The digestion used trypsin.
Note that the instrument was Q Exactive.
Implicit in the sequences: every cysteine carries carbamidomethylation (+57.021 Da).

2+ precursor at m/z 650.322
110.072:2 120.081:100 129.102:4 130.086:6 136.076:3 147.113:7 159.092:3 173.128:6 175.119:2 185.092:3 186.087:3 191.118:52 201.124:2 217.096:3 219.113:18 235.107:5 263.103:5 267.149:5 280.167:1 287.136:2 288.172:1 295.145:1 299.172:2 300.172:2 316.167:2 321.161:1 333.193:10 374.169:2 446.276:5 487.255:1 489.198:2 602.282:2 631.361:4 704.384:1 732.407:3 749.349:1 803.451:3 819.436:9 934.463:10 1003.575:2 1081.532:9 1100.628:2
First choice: AFFDSTGQLWK
P(correct): 99%
Modified residues: none; Molecular formula: C62H86N14O17; Monoisotopic mass: 1298.6295 Da; Explained intensity: 87%; Backbone bonds with an ion: 8 of 10; Measured neutral mass: 1298.629 Da
Assignments: 120.081 -> imm(F), 191.118 -> a2, 219.113 -> b2, 934.463 -> y8, 333.193 -> y2, 1081.532 -> y9, 819.436 -> y7, 147.113 -> y1, 130.086 -> y1-NH3, 263.103 -> internal-FD, 267.149 -> internal-FF-CO, 235.107 -> internal-FD-CO, 446.276 -> y3, 129.102 -> y1-H2O, 631.361 -> y5, 732.407 -> y6, 159.092 -> imm(W), 186.087 -> internal-GQ, 300.172 -> internal-LW, 287.136 -> internal-TGQ, 299.172 -> internal-GQL, 374.169 -> internal-STGQ, 316.167 -> y2-NH3, 295.145 -> internal-FF